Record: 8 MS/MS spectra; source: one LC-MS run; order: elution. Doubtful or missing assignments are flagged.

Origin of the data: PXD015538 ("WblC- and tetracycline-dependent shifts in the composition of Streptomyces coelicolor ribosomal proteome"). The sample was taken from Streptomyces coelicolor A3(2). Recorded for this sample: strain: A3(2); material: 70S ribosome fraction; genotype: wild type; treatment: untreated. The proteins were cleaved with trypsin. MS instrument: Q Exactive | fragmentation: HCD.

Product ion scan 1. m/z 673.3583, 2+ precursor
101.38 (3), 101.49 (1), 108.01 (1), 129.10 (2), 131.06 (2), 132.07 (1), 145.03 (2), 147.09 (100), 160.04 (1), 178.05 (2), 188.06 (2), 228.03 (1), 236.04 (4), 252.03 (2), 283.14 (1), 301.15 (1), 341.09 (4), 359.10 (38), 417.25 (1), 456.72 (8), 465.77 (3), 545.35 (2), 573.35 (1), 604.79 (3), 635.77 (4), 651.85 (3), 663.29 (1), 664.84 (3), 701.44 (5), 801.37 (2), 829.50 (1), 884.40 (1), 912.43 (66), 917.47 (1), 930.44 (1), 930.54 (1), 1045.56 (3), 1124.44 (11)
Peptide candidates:
* (carb)-GSLDTQGVKNRK (0.80)
Labelled peaks: 417.25 -> y3 | 545.35 -> y4 | 701.44 -> y6 | 930.54 -> y8 | 465.77 -> y8 2+ | 1045.56 -> y9 | 188.06 -> b2 | 301.15 -> b3 | 801.37 -> b8 | 129.10 -> y1-H2O | 283.14 -> b3-H2O | 912.43 -> b9-NH3 | 456.72 -> b9-NH3 2+ | 664.84 -> parent-NH3 2+

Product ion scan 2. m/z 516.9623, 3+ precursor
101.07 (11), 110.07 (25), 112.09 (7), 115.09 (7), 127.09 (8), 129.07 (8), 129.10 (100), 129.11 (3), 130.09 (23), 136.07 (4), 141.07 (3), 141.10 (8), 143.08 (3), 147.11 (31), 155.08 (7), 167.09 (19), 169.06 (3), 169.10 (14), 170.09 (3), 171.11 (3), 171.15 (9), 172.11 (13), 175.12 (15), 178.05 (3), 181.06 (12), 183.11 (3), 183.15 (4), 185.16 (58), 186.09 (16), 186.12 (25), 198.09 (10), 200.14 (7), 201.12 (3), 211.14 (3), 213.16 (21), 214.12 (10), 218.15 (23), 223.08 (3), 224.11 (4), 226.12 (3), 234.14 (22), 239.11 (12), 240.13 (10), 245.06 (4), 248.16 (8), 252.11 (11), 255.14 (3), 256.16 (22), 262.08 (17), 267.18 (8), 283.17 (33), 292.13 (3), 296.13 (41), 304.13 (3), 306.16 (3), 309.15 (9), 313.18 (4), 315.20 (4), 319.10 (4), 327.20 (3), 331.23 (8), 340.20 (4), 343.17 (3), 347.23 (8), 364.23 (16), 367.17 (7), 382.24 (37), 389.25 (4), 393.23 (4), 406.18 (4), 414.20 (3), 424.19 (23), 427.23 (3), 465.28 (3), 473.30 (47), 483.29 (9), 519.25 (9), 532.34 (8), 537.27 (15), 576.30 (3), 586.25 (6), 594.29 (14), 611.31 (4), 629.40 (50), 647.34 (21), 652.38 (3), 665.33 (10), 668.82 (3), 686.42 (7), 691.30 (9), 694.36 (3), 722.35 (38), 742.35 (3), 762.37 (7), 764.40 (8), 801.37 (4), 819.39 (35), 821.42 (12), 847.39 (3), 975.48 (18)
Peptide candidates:
* (cam)-THQIGQVVPGKVTK (0.55)
* TH(cam)QIGQVVPGKVTK (0.15)
Labelled peaks, taking the likeliest candidate: 147.11 -> y1 | 248.16 -> y2 | 347.23 -> y3 | 532.34 -> y5 | 629.40 -> y6 | 315.20 -> y6 2+ | 296.13 -> b2 | 424.19 -> b3 | 537.27 -> b4 | 594.29 -> b5 | 722.35 -> b6 | 821.42 -> b7 | 129.10 -> y1-H2O | 130.09 -> y1-NH3 | 406.18 -> b3-H2O | 283.17 -> int PGK | 327.20 -> int QVV | 382.24 -> int VPGK | 427.23 -> int QIGQ | 483.29 -> int PGKVT | 101.07 -> imm(Q) | 110.07 -> imm(H)

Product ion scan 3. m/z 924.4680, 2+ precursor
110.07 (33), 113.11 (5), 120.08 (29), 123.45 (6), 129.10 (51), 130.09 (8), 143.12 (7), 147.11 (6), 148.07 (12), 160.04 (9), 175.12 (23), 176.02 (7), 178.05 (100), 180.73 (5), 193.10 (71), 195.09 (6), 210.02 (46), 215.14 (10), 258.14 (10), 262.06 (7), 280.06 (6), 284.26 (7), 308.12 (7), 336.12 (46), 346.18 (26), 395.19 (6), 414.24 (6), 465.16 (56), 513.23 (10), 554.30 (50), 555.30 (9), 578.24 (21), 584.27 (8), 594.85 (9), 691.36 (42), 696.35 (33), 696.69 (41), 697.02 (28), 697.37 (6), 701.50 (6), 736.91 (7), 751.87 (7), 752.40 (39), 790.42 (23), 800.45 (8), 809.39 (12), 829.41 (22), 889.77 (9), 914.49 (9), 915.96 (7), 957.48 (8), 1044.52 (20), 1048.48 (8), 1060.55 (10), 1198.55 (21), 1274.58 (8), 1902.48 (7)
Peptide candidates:
* (cam)-YDELLDKNPEKAVEK (0.60)
* YD(cam)ELLDKNPEKAVEK (0.10)
Labelled peaks, taking the likeliest candidate: 147.11 -> y1 | 800.45 -> y7 | 914.49 -> y8 | 336.12 -> b2 | 465.16 -> b3 | 578.24 -> b4 | 1048.48 -> b8 | 1274.58 -> b10 | 129.10 -> y1-H2O | 130.09 -> y1-NH3 | 258.14 -> y2-H2O | 193.10 -> a1 | 308.12 -> a2 | 915.96 -> parent-NH3 2+

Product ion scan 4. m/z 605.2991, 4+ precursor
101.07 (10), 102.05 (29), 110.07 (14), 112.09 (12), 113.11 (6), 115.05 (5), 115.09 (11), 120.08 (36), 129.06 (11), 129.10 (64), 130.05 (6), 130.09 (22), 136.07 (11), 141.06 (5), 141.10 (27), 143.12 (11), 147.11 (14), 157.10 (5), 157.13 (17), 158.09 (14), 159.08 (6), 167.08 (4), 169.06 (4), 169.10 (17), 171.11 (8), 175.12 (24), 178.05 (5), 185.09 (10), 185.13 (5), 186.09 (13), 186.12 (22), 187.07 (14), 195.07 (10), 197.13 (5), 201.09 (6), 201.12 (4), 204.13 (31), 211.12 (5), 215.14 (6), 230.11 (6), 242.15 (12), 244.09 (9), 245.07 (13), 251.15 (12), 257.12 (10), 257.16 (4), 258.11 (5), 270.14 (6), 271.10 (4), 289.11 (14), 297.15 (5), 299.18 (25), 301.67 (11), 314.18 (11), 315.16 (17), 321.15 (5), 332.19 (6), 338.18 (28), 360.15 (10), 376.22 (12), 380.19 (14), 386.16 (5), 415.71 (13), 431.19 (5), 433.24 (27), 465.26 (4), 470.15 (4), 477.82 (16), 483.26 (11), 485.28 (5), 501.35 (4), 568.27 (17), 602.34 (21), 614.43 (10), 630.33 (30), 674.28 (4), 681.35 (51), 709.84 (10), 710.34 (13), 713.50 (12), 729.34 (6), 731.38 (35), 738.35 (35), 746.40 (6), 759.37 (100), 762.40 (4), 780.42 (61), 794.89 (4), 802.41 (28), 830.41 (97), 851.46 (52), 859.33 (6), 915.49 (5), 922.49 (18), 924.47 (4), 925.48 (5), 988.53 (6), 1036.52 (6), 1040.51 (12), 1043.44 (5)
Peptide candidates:
* AARPSFEAIGGEDEGK(cam)GEAITQK (0.45)
Labelled peaks: 147.11 -> y1 | 376.22 -> y3 | 746.40 -> y7 | 988.53 -> y9 | 709.84 -> y13 2+ | 738.35 -> y14 2+ | 794.89 -> y15 2+ | 299.18 -> b3 | 483.26 -> b5 | 630.33 -> b6 | 759.37 -> b7 | 380.19 -> b7 2+ | 830.41 -> b8 | 415.71 -> b8 2+ | 129.10 -> y1-H2O | 130.09 -> y1-NH3 | 257.16 -> y2-H2O | 729.34 -> y14-H2O 2+ | 465.26 -> b5-H2O | 925.48 -> b9-H2O | 1040.51 -> b11-NH3 | 115.09 -> a2 | 602.34 -> a6 | 731.38 -> a7 | 802.41 -> a8 | 242.15 -> int AIG | 244.09 -> int GGE | 258.11 -> int GEA | 101.07 -> imm(Q) | 102.05 -> imm(E) | 112.09 -> imm(R-NH3) | 120.08 -> imm(F) | 710.34 -> y13 2+ isotope

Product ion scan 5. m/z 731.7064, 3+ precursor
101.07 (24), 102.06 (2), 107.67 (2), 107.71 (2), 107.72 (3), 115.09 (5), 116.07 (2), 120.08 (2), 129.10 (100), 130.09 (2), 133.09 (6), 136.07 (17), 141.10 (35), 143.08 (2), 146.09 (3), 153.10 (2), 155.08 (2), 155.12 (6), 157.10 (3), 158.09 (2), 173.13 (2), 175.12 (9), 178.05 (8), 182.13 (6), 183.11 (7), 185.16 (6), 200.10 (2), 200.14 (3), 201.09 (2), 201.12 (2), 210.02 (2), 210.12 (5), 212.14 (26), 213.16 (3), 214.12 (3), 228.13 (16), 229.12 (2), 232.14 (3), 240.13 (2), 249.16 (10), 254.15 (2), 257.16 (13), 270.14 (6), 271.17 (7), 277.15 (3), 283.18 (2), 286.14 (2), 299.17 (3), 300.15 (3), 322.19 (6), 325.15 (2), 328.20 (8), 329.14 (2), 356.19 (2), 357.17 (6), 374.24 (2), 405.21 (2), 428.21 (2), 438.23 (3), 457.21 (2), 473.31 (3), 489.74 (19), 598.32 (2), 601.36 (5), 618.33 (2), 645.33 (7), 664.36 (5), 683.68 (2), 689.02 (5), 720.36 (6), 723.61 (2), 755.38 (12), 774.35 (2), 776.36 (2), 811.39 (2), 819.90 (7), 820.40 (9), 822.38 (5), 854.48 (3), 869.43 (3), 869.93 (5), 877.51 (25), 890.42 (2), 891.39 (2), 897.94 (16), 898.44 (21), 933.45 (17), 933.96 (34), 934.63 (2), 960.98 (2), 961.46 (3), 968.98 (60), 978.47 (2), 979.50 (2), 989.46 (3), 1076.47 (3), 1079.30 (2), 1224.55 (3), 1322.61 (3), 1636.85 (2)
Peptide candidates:
* AK(cam)AAGVEAVVFDRGGNQYAGR (0.45)
* (cam)-AKAAGVEAVVFDRGGNQYAGR (0.25)
Labelled peaks, taking the likeliest candidate: 175.12 -> y1 | 232.14 -> y2 | 822.38 -> y8 | 978.47 -> y9 | 489.74 -> y9 2+ | 755.38 -> y14 2+ | 819.90 -> y15 2+ | 869.43 -> y16 2+ | 897.94 -> y17 2+ | 933.45 -> y18 2+ | 968.98 -> y19 2+ | 257.16 -> b2 | 328.20 -> b3 | 854.48 -> b9 | 158.09 -> y1-NH3 | 961.46 -> y9-NH3 | 1076.47 -> y10-NH3 | 1322.61 -> y12-NH3 | 811.39 -> y15-NH3 2+ | 240.13 -> b2-NH3 | 120.08 -> b2-H2O 2+ | 200.10 -> int AAG | 228.13 -> int AGV | 299.17 -> int AAGV | 300.15 -> int VEA | 357.17 -> int AGVE | 101.07 -> imm(Q) | 102.06 -> imm(E) | 136.07 -> imm(Y) | 820.40 -> y15 2+ isotope | 869.93 -> y16 2+ isotope | 898.44 -> y17 2+ isotope

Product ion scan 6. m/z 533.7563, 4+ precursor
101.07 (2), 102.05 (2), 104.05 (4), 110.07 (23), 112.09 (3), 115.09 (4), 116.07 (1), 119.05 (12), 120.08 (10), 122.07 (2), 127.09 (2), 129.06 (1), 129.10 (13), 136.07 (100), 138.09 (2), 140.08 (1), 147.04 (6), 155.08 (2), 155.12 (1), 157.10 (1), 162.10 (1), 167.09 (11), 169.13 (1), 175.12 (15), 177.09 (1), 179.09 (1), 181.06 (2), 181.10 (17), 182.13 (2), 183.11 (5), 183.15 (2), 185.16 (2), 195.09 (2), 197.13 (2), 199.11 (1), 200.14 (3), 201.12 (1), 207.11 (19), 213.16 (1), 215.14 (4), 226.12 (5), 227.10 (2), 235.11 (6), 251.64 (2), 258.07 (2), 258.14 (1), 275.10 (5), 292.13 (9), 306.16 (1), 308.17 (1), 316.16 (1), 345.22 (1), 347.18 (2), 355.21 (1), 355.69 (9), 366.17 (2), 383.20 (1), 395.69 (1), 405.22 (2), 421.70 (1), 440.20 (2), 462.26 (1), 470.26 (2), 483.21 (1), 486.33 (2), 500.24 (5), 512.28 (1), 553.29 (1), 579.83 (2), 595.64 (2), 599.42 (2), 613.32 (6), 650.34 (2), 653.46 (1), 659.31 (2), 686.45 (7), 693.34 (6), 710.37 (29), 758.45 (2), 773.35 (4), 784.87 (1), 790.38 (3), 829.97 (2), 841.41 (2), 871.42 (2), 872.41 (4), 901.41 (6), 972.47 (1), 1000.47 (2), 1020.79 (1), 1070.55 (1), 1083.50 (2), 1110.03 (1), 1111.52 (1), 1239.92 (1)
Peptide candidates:
* YQVPERFEGGQMPLH(cam)MR (0.75)
Labelled peaks: 175.12 -> y1 | 306.16 -> y2 | 500.24 -> y3 | 613.32 -> y4 | 710.37 -> y5 | 355.69 -> y5 2+ | 841.41 -> y6 | 1083.50 -> y9 | 871.42 -> y14 2+ | 292.13 -> b2 | 483.21 -> y3-NH3 | 693.34 -> y5-NH3 | 347.18 -> y5-NH3 2+ | 275.10 -> b2-NH3 | 169.13 -> int VP-CO | 197.13 -> int VP | 199.11 -> int PE-CO | 227.10 -> int PE | 308.17 -> int LH(cam) | 383.20 -> int PER | 405.22 -> int PLH(cam) | 659.31 -> int PERFE | 101.07 -> imm(Q) | 102.05 -> imm(E) | 104.05 -> imm(M) | 110.07 -> imm(H) | 112.09 -> imm(R-NH3) | 120.08 -> imm(F) | 136.07 -> imm(Y)

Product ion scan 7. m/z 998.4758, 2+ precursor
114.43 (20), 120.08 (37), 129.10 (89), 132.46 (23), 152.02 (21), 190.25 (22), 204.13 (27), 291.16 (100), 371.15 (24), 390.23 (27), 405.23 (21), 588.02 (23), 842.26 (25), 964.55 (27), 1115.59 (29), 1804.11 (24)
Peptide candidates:
* ADTTADAYAHIQEAFVSGK selected as M+1 (0.60)
Labelled peaks: 204.13 -> y2 | 291.16 -> y3 | 390.23 -> y4 | 1115.59 -> y10 | 129.10 -> y1-H2O | 371.15 -> b4-H2O | 120.08 -> imm(F)

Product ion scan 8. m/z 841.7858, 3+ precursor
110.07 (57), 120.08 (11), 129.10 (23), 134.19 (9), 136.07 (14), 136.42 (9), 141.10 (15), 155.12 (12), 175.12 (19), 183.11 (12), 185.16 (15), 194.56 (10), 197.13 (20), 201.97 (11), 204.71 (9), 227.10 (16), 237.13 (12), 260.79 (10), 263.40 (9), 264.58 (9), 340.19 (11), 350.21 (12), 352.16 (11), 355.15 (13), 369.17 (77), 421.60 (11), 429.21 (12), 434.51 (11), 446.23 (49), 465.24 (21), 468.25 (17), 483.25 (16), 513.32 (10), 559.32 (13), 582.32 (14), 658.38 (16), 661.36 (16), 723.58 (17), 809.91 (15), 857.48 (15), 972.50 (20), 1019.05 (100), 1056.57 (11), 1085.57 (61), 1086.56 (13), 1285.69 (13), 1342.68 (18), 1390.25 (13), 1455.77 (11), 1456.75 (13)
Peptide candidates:
* GDLTVPAGGSLVLGGKDNAAAVLPSSR selected as M+1 (0.90)
Labelled peaks: 175.12 -> y1 | 446.23 -> y4 | 559.32 -> y5 | 658.38 -> y6 | 1455.77 -> y15 | 1019.05 -> y22 2+ | 429.21 -> y4-NH3 | 369.17 -> b4-H2O | 483.25 -> int PAGGSL